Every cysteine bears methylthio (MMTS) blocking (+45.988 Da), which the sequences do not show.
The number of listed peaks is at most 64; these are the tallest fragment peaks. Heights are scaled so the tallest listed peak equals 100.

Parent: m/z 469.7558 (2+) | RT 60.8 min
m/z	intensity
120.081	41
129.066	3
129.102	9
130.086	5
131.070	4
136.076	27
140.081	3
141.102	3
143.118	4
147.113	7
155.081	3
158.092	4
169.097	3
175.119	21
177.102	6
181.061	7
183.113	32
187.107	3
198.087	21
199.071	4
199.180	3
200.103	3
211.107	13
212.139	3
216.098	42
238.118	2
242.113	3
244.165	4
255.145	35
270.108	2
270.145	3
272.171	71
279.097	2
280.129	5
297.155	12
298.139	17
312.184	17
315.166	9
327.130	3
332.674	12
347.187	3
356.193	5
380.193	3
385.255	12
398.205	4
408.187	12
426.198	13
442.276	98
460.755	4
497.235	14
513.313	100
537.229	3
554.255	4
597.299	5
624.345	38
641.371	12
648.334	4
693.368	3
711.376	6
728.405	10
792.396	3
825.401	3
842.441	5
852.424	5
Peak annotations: y1+ +R at 175.119; y2+ +P at 272.171; y3+ +L at 385.255; y4+ +G at 442.276; y5+ +A at 513.313; y6+ +Q at 641.371; y7+ +S at 728.405; b2+ +(pyro)-QV at 211.107; b3+ +S at 298.139; b4+ +Q at 426.198; b5+ +A at 497.235; b6+ +G at 554.255; y1-NH3+ at 158.092; y2-NH3+ at 255.145; y6-NH3+ at 624.345; y7-NH3+ at 711.376; y7-NH3++ at 356.193; b3-H2O+ at 280.129; b4-H2O+ at 408.187; b6-NH3+ at 537.229; a2+ at 183.113; a3+ at 270.145; a4+ at 398.205; parent-H2O++ at 460.755; int AG at 129.066; int VS-H2O at 169.097; int VS at 187.107; int SQ-H2O at 198.087; int QA at 200.103; int SQ at 216.098; int VSQ-H2O at 297.155; int VSQ at 315.166
Match: (pyro)-QVSQAGLPR (0.99)
Modifications: cyclisation to pyroglutamate on the N-terminus | Monoisotopic mass: 937.4981 Da | Error: -1.2 ppm | Neutral mass: 937.497 Da | Residues whose order the peaks leave open: Q1-V2

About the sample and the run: The sample was obtained from Marchantia polymorpha. Proteins were digested with trypsin. Run on Orbitrap Exploris 480, fragmented with HCD.